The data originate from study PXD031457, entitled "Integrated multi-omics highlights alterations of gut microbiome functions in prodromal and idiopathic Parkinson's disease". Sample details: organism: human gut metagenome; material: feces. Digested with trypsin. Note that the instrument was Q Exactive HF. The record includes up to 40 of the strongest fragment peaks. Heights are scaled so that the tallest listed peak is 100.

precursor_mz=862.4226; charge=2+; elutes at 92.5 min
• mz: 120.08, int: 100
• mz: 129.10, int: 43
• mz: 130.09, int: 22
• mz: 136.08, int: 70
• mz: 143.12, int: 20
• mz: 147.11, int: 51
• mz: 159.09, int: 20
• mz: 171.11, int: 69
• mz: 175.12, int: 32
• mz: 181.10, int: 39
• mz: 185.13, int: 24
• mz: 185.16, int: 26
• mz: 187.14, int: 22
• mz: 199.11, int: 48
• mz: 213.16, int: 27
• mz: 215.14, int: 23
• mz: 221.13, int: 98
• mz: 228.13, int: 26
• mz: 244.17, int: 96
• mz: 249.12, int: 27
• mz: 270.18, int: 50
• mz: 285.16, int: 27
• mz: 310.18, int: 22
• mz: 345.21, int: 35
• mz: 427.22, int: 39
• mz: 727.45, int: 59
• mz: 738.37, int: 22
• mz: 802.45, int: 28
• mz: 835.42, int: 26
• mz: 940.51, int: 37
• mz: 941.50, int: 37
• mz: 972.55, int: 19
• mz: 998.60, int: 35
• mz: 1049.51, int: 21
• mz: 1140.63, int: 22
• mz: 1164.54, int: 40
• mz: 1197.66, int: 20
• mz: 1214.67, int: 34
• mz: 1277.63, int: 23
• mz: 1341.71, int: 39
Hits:
* TFPTLDC[+57.0215]SAC[+57.0215]ILTPK, probability 99%
Monoisotopic mass: 1722.8321 Da; Error: -0.8 ppm; Explained intensity: 42%; Backbone bonds with an ion: 8 of 14; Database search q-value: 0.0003
Fragment matches:
• mz: 120.08, int: 100 = Imm-F
• mz: 129.10, int: 43 = y1-H2O
• mz: 130.09, int: 22 = y1-NH3
• mz: 136.08, int: 70 = unknown
• mz: 143.12, int: 20 = unknown
• mz: 147.11, int: 51 = y1
• mz: 159.09, int: 20 = unknown
• mz: 171.11, int: 69 = unknown
• mz: 175.12, int: 32 = unknown
• mz: 181.10, int: 39 = unknown
• mz: 185.13, int: 24 = unknown
• mz: 185.16, int: 26 = unknown
• mz: 187.14, int: 22 = unknown
• mz: 199.11, int: 48 = unknown
• mz: 213.16, int: 27 = unknown
• mz: 215.14, int: 23 = unknown
• mz: 221.13, int: 98 = a2
• mz: 228.13, int: 26 = unknown
• mz: 244.17, int: 96 = y2
• mz: 249.12, int: 27 = b2
• mz: 270.18, int: 50 = unknown
• mz: 285.16, int: 27 = unknown
• mz: 310.18, int: 22 = unknown
• mz: 345.21, int: 35 = y3
• mz: 427.22, int: 39 = PTLD internal
• mz: 727.45, int: 59 = unknown
• mz: 738.37, int: 22 = y13++
• mz: 802.45, int: 28 = y7
• mz: 835.42, int: 26 = unknown
• mz: 940.51, int: 37 = unknown
• mz: 941.50, int: 37 = unknown
• mz: 972.55, int: 19 = unknown
• mz: 998.60, int: 35 = unknown
• mz: 1049.51, int: 21 = y9
• mz: 1140.63, int: 22 = unknown
• mz: 1164.54, int: 40 = y10
• mz: 1197.66, int: 20 = unknown
• mz: 1214.67, int: 34 = unknown
• mz: 1277.63, int: 23 = y11
• mz: 1341.71, int: 39 = unknown